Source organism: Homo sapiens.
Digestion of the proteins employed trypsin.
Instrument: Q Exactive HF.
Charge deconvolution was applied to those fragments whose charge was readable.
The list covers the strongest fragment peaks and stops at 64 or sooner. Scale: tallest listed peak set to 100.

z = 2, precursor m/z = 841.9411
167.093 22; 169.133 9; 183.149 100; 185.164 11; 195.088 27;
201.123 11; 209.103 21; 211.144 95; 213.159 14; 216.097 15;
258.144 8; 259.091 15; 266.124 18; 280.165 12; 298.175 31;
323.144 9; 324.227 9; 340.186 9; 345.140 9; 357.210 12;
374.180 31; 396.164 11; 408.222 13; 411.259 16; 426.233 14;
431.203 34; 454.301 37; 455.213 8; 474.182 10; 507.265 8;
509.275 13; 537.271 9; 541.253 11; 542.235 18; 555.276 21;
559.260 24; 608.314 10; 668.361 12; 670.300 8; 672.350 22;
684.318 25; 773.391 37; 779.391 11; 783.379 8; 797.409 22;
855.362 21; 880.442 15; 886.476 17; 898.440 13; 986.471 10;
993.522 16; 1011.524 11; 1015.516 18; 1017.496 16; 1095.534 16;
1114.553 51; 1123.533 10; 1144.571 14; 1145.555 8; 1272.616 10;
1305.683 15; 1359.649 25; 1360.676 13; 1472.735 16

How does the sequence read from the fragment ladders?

Precursor m/z 841.9411, charge 2+, neutral mass 1681.868 Da.

y ions read from the C-terminal end; the starting point is water plus a proton (19.018):
y? 374.180: +355.162 = an open gap
y? 431.203: +57.023 = G
y? 559.260: +128.057 = Q
y? 672.350: +113.090 = L/I
y? 773.391: +101.041 = T
y? 886.476: +113.085 = L/I
y? 1015.516: +129.040 = E
y? 1144.571: +129.055 = E
y? 1272.616: +128.045 = Q
y? 1359.649: +87.033 = S
y? 1472.735: +113.086 = L/I
Last y ion to whole peptide (MH+): 210.14 = a gap that fits L/I + P (order open)

b ladder as read from the N-terminus, with a proton (1.007) as the base:
b2 211.144: +210.137 = a gap that fits L/I + P (order open)
b3 324.227: +113.083 = L/I
b4 411.259: +87.032 = S
b6 668.361: +257.102 = a gap that fits A + W, or E + Q (order open)
b7 797.409: +129.048 = E
b9 1011.524: +214.115 = a gap that fits D + V, or L/I + T (order open)

Result: [210.137]LSQEELTLQG[355.162], incomplete where a mass is shown. I and L are not distinguished.

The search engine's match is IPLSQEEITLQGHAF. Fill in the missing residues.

IP weighs 210.137, for the gap of 210.137.
HAF weighs 355.164, for the gap of 355.162.
The peptide's calculated mass is 1681.868 Da.

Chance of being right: 0.99
Labelled peaks:
* 167.093 = int GH-CO
* 183.149 = a2
* 195.088 = int GH
* 201.123 = int LS
* 209.103 = int HA
* 211.144 = b2
* 216.097 = int SQ
* 259.091 = int EE
* 266.124 = int GHA
* 280.165 = int PLS-H2O
* 298.175 = int PLS
* 323.144 = int QGH
* 324.227 = b3
* 345.140 = int SQE
* 374.180 = y3
* 411.259 = b4
* 426.233 = int PLSQ
* 431.203 = y4
* 474.182 = int SQEE
* 542.235 = y5-NH3
* 555.276 = int PLSQE
* 559.260 = y5
* 668.361 = b6
* 672.350 = y6
* 684.318 = int PLSQEE
* 773.391 = y7
* 779.391 = b7-H2O
* 797.409 = b7
* 886.476 = y8
* 993.522 = b9-H2O
* 1011.524 = b9
* 1015.516 = y9
* 1144.571 = y10
* 1272.616 = y11
* 1359.649 = y12
* 1472.735 = y13